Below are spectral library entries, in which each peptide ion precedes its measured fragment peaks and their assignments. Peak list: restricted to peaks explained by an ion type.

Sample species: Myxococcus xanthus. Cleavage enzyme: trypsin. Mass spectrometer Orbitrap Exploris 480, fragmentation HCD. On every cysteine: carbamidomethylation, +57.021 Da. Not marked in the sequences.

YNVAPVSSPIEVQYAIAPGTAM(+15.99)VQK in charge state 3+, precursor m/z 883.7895
278.113, 0.36 (b2)
285.155, 0.05 (int. NVA)
340.184, 0.03 (int. PIE)
363.165, 0.04 (int. QYA)
377.182, 0.36 (b3)
420.222, 0.03 (a4)
424.220, 0.23 (y8^2)
431.192, 0.03 (b4-NH3)
439.253, 0.03 (int. PIEV)
448.219, 0.30 (b4)
459.739, 0.06 (y9^2)
474.204, 0.03 (int. PGTAM(+15.99))
521.270, 0.03 (y4)
567.314, 0.04 (int. PIEVQ)
573.265, 0.05 (int. PGTAM(+15.99)V)
592.314, 0.04 (y5)
644.339, 0.08 (b6)
693.361, 0.07 (y6)
731.370, 0.06 (b7)
750.382, 0.07 (y7)
783.438, 0.23 (y8-CH4SO)
818.405, 0.08 (b8)
829.429, 0.04 (y8-H2O)
847.433, 1.00 (y8)
854.475, 0.07 (y9-CH4SO)
918.471, 0.39 (y9)
967.552, 0.04 (y10-CH4SO)
1031.550, 0.20 (y10)
1102.583, 0.15 (y11)
1157.585, 0.10 (b11)
1256.659, 0.08 (b12)
1265.654, 0.09 (y12)
1356.719, 0.05 (a13)
1384.713, 0.11 (b13)
1618.822, 0.04 (b15)
Posterior probability: 99%

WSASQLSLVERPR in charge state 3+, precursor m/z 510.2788
256.107, 0.03 (b2-H2O)
272.171, 0.05 (y2)
274.119, 0.06 (b2)
327.144, 0.03 (b3-H2O)
428.272, 0.05 (y3)
428.754, 0.13 (y7^2)
504.604, 0.16 (precursor-NH3^3)
540.292, 0.03 (y4-NH3)
540.814, 0.05 (y9-NH3^2)
549.323, 0.12 (y9^2)
592.841, 0.40 (y10^2)
619.358, 0.03 (y11-H2O^2)
619.849, 0.02 (y11-NH3^2)
628.359, 0.69 (y11^2)
639.357, 0.03 (y5-NH3)
656.382, 0.02 (y5)
662.868, 0.07 (y12-H2O^2)
663.371, 0.07 (y12-H2O^2 M+1)
671.876, 1.00 (y12^2)
839.475, 0.06 (y7-NH3)
856.502, 0.04 (y7)
Posterior probability: 99%

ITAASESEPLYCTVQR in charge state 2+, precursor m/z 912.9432
268.165, 0.12 (b3-H2O)
286.179, 0.04 (b3)
303.177, 0.05 (y2)
329.218, 0.03 (a4)
357.214, 0.07 (b4)
426.235, 0.03 (b5-H2O)
503.291, 0.05 (y4)
518.769, 0.04 (y8^2)
555.278, 0.07 (b6-H2O)
642.312, 0.04 (b7-H2O)
663.324, 0.16 (y5)
771.356, 0.06 (b8-H2O)
826.389, 0.11 (y6)
903.950, 0.04 (precursor-H2O^2)
939.478, 0.05 (y7)
1036.525, 1.00 (y8)
1165.558, 0.15 (y9)
1252.593, 0.32 (y10)
1381.655, 0.20 (y11)
1468.674, 0.27 (y12)
1539.718, 0.08 (y13)
1610.737, 0.09 (y14)
Posterior probability: 99%

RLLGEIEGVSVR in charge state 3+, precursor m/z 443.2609
270.193, 0.04 (b2)
274.187, 0.06 (y2)
300.158, 0.02 (int. LGE)
344.194, 0.04 (y3-NH3)
355.283, 0.02 (a3)
361.219, 0.37 (y3)
383.279, 0.05 (b3)
440.301, 0.09 (b4)
460.289, 0.09 (y4)
499.301, 0.02 (y5-H2O)
517.309, 0.73 (y5)
541.344, 0.12 (a5)
551.325, 0.02 (b5-H2O)
552.313, 0.02 (b5-NH3)
569.341, 1.00 (b5)
628.341, 0.12 (y6-H2O)
646.351, 0.37 (y6)
654.433, 0.10 (a6)
664.407, 0.02 (b6-H2O)
682.424, 0.30 (b6)
759.444, 0.02 (y7)
783.469, 0.02 (a7)
811.471, 0.04 (b7)
868.490, 0.08 (b8)
Posterior probability: 99%

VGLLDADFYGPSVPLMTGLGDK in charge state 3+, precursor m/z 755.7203
270.181, 0.06 (b3)
319.164, 0.06 (y3)
457.246, 0.04 (y9-H2O^2)
466.250, 0.35 (y9^2)
489.267, 0.06 (y5)
590.316, 0.14 (y6)
607.827, 0.05 (y12^2)
613.342, 0.04 (int. PLMTGL)
684.355, 0.07 (b7)
721.356, 0.22 (y7)
831.426, 0.10 (b8)
834.442, 0.11 (y8)
913.478, 0.05 (y9-H2O)
931.492, 1.00 (y9)
994.484, 0.13 (b9)
1030.560, 0.04 (y10)
1033.504, 0.04 (b10-H2O)
1051.521, 0.11 (b10)
1117.586, 0.04 (y11)
1214.651, 0.05 (y12)
1217.578, 0.10 (b12-H2O)
1235.605, 0.04 (b12)
Posterior probability: 99%